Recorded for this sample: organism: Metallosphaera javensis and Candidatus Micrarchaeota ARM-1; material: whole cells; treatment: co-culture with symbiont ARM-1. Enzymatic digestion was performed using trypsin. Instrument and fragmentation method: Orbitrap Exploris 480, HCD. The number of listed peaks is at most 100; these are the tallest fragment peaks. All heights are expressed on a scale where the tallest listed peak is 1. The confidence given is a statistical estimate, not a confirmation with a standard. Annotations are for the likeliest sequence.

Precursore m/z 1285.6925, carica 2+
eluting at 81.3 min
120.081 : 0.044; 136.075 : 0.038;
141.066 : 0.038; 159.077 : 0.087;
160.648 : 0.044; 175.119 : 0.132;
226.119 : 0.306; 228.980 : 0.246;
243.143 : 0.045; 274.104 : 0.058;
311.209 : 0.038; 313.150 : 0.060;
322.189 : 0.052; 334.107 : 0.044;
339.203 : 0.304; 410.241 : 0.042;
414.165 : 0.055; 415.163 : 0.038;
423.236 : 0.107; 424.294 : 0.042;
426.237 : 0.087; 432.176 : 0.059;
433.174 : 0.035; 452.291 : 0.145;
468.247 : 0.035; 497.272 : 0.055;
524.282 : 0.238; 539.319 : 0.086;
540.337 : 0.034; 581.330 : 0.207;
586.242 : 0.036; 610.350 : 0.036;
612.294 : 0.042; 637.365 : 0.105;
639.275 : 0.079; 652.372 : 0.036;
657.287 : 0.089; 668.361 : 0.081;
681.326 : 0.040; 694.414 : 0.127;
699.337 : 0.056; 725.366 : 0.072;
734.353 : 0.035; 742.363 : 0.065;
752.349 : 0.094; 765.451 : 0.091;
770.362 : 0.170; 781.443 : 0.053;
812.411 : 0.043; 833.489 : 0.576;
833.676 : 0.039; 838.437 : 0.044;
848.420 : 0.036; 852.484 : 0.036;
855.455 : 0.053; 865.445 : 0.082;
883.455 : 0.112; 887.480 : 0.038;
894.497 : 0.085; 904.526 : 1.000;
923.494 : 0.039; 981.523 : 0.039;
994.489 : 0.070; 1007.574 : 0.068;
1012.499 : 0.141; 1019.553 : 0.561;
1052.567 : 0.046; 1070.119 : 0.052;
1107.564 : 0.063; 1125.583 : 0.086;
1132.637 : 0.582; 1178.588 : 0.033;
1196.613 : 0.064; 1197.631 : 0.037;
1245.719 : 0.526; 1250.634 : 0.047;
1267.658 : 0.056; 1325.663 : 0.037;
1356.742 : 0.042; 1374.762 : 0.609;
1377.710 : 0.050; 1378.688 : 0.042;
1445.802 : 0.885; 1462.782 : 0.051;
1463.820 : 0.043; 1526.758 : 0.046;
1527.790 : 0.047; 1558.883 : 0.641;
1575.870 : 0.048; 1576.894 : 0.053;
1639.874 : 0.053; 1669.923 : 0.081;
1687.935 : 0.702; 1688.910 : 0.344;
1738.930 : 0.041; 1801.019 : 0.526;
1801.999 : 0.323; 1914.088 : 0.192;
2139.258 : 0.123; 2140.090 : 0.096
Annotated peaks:
175.119: y1+ +R
322.189: y2+ +F
423.236: y3+ +T
524.282: y4+ +T
637.365: y5+ +I
833.489: y7+ +PV
904.526: y8+ +A
1019.553: y9+ +D
1132.637: y10+ +L
1245.719: y11+ +L
1374.762: y12+ +E
1445.802: y13+ +A
1558.883: y14+ +L
1687.935: y15+ +E
1801.019: y16+ +L
1914.088: y17+ +L
1070.119: y19++ +PQ
159.077: b2+ +AS
274.104: b3+ +N[+0.9840]
432.176: b5+ +AS
657.287: b7+ +PQ
770.362: b8+ +L
883.455: b9+ +L
1012.499: b10+ +E
1125.583: b11+ +L
1196.613: b12+ +A
1325.663: b13+ +E
1356.742: y12-H2O+
1669.923: y15-H2O+
141.066: b2-H2O+
414.165: b5-H2O+
639.275: b7-H2O+
752.349: b8-H2O+
865.445: b9-H2O+
994.489: b10-H2O+
1107.564: b11-H2O+
855.455: a9+
226.119: int. PQ
313.150: int. SPQ
339.203: int. PQL
426.237: int. SPQL
452.291: int. PQLL
581.330: int. PQLLE
694.414: int. PQLLEL
120.081: imm(F)
Best candidate: ASN[+0.9840]ASPQLLELAELLDAPVITTFR - 99%
PTMs: deamidation on N3
Chemical formula: C115H188N28O38
Calculated monoisotopic mass: 2569.3639 Da
Bonds covered: 19 of 23